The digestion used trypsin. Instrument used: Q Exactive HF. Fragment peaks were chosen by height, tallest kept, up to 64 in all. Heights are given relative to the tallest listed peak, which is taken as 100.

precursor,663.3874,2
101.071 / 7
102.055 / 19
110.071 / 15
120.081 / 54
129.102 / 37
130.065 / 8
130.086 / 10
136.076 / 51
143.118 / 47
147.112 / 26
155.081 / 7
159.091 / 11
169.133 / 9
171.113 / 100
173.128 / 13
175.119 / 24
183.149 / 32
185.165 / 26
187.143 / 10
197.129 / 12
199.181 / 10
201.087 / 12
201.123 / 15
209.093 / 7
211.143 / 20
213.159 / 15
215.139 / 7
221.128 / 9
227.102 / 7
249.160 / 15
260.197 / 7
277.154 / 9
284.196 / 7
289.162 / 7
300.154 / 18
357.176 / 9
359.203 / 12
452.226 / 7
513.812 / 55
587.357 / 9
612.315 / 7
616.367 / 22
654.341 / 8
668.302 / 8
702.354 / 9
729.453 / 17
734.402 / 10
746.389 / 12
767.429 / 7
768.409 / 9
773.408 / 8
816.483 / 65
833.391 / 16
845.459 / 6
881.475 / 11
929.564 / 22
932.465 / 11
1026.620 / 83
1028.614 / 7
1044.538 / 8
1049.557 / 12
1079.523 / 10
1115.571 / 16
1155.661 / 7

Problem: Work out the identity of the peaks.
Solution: 147.112 = y1+; 260.197 = y2+; 616.367 = y5+; 729.453 = y6+; 816.483 = y7+; 929.564 = y8+; 1026.620 = y9+; 513.812 = y9++; 1155.661 = y10+; 171.113 = b2+; 300.154 = b3+; 129.102 = y1-H2O+; 130.086 = y1-NH3+; 1049.557 = b10-NH3+; 143.118 = a2+; 173.128 = LS-CO internal; 183.149 = PL-CO internal; 201.087 = AE internal; 201.123 = LS internal; 209.093 = EP-H2O internal; 211.143 = PL internal; 227.102 = EP internal; 357.176 = INE internal; 654.341 = PLSINE internal; 102.055 = immonium E

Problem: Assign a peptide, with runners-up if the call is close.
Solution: VAEPLSINELIK (0.99)
Likely interfering peptide: C[Carbamidomethyl]PVIAAVGPVENLTDYNR, charge 3, m/z 663.33; its peaks: 175.119 = y1+; 289.162 = y2+; 452.226 = y3+; 612.315 = b6+; 668.302 = y5+; 768.409 = b8+